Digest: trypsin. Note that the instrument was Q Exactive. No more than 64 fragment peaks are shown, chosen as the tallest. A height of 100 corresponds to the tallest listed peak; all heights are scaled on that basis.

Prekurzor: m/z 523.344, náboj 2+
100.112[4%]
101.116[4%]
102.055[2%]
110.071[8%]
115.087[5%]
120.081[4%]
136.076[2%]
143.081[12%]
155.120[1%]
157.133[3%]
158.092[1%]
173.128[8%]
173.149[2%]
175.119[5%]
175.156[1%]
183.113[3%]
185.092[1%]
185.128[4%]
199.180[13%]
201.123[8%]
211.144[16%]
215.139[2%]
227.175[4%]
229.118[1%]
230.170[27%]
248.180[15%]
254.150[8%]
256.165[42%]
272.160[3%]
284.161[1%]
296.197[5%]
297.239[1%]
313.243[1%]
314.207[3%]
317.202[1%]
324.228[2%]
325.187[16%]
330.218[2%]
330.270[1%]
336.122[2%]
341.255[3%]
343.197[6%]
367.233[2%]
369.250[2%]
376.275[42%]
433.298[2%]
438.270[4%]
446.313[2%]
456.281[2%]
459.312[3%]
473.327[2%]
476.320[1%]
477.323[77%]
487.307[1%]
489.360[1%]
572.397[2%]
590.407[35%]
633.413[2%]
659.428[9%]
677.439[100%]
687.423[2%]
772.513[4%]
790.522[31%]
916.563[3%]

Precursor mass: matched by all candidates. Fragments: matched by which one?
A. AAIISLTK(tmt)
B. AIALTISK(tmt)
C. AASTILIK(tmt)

A fits best.

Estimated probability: 0.99
Peaks accounted for:
677.439  y4
477.323  y2
376.275  y1
256.165  b3
590.407  y3
790.522  y5
230.170  tag ion
199.180  int II-28
143.081  b2
659.428  y4-18
201.123  int IS
173.128  int IS-28
115.087  a2
296.197  int IIS-18
772.513  y5-18
185.128  int AI
438.270  b5-18
227.175  int II
157.133  int AI-28
314.207  int IIS
459.312  y2-18
183.113  int IS-18
341.255  a4
330.218  y4-18^2+
572.397  y3-18
369.250  b4
456.281  b5
215.139  int LT